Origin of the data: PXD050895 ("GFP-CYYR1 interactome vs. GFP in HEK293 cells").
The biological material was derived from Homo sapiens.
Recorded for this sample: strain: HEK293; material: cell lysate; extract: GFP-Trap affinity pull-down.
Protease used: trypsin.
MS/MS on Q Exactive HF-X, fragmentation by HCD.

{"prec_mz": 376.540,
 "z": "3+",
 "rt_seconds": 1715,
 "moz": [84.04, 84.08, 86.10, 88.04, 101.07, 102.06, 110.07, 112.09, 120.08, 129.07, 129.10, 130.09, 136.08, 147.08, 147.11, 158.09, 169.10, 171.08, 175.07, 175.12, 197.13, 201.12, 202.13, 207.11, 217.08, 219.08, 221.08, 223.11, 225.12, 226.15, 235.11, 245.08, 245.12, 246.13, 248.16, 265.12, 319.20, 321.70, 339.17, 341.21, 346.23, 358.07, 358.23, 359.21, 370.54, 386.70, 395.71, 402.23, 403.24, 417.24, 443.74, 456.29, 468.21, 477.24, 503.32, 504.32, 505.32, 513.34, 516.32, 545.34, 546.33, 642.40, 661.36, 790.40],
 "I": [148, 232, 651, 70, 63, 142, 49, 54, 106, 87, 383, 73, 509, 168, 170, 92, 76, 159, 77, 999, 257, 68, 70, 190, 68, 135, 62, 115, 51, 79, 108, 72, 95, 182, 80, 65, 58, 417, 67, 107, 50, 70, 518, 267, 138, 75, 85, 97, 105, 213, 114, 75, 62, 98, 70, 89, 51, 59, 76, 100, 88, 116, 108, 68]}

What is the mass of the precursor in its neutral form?
(m/z − 1.00728) × 3 = 1126.598 Da.

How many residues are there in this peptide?
Residue count: 9.

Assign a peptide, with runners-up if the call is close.
QLDEPKLER (prob. 0.99)

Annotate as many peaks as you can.
84.04 (immonium E-18); 84.08 (immonium K-17); 86.10 (immonium L/I); 88.04 (immonium D); 101.07 (a(1)); 102.06 (immonium E); 112.09 (immonium R-17); 158.09 (y(1)-17); 175.12 (y(1)); 225.12 (b(2)-17); 321.70 (y(5)^2); 339.17 (b(3)-18); 370.54 (prec-18^3); 417.24 (y(3)); 443.74 (y(7)^2); 468.21 (b(4)-18); 545.34 (y(4)); 642.40 (y(5))

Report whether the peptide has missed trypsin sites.
Yes; the enzyme missed 1, after K6.